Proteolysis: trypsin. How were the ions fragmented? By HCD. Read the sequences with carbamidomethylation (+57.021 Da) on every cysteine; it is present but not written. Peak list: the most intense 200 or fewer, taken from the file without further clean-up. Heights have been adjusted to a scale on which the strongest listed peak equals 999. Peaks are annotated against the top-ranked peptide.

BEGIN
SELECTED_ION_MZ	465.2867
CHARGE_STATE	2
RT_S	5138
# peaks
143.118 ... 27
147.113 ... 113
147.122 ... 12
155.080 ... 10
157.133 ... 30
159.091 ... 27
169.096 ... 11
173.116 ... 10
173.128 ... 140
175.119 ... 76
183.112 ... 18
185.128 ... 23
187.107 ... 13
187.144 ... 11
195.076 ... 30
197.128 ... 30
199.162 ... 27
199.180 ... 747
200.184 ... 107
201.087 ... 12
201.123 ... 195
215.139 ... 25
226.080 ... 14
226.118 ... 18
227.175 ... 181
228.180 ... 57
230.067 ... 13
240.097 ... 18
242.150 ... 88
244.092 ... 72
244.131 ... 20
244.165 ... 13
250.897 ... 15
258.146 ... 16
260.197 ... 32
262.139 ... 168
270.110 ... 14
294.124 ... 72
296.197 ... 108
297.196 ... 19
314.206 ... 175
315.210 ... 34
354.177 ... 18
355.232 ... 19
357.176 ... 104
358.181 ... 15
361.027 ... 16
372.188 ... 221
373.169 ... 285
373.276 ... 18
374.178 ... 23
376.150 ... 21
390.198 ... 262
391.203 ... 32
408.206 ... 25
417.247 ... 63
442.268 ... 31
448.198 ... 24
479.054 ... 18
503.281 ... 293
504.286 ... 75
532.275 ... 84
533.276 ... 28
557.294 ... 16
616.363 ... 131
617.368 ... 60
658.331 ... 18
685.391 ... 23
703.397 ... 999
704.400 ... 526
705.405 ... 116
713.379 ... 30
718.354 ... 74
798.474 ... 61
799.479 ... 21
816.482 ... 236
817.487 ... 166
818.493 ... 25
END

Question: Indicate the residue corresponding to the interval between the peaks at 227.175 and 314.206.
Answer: The gap comes to 87.031. The residue that fits is serine (S), residue mass 87.032.

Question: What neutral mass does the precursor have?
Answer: Mass (neutral) 928.559 Da, computed as (m/z − 1.00728) × 2.

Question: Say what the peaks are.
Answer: 147.113 [y1]; 173.128 [internal LS-CO]; 183.112 [internal LS-H2O]; 199.180 [a2]; 200.184 [a2 M+1]; 201.123 [internal LS]; 227.175 [b2]; 228.180 [b2 M+1]; 242.150 [internal IQ]; 244.092 [internal QD]; 244.131 [y2-H2O]; 262.139 [y2]; 296.197 [b3-H2O]; 314.206 [b3]; 315.210 [b3 M+1]; 355.232 [internal LIQ]; 357.176 [internal IQD]; 358.181 [internal IQD M+1]; 372.188 [y3-H2O]; 373.169 [y3-NH3]; 390.198 [y3]; 391.203 [y3 M+1]; 442.268 [internal SLIQ]; 503.281 [y4]; 504.286 [y4 M+1]; 616.363 [y5]; 617.368 [y5 M+1]; 685.391 [y6-H2O]; 703.397 [y6]; 704.400 [y6 M+1]; 705.405 [y6 M+2]; 798.474 [y7-H2O]; 799.479 [y7-H2O M+1]; 816.482 [y7]; 817.487 [y7 M+1]; 818.493 [y7 M+2]

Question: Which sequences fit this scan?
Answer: ILSLIQDK
Match probability: 0.99